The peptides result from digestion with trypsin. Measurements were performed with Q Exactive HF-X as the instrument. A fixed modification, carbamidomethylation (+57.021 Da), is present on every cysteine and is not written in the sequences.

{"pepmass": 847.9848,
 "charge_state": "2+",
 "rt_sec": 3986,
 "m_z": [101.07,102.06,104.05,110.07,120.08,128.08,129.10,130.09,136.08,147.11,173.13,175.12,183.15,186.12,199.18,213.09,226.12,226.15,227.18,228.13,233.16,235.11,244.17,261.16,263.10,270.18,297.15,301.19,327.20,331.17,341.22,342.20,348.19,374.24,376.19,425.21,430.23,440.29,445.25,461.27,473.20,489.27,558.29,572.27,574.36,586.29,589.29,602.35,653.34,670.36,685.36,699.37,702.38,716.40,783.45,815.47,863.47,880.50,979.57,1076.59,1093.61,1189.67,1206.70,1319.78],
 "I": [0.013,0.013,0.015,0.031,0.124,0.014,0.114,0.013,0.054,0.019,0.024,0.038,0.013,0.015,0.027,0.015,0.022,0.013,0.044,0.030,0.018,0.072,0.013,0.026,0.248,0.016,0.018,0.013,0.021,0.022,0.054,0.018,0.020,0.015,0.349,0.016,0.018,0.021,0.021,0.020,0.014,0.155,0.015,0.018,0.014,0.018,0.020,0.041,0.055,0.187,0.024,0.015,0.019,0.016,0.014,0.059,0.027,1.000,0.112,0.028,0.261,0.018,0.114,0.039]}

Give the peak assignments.
101.07 immonium Q; 120.08 immonium F; 175.12 y1; 199.18 int IL-CO; 226.12 int PQ; 227.18 int IL; 228.13 int LN; 233.16 int FI-CO; 235.11 a2; 261.16 int FI; 263.10 b2; 297.15 int PQA; 327.20 int LNV; 341.22 int LLN; 348.19 a3; 374.24 int FIL; 376.19 b3; 425.21 int PQAQ; 440.29 int LLNV; 445.25 y4; 461.27 a4; 489.27 b4; 574.36 a5; 602.35 b5; 653.34 y6-NH3; 670.36 y6; 699.37 b6-NH3; 716.40 b6; 783.45 y7; 815.47 b7; 863.47 y8-NH3; 880.50 y8; 979.57 y9; 1076.59 y10-NH3; 1093.61 y10; 1189.67 y11-NH3; 1206.70 y11; 1319.78 y12

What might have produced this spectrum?
* DFILLNVPIPQAQAR (near certain, 99%)

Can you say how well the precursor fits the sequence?
That is an error of +2.1 ppm, since the calculated m/z is 847.9830.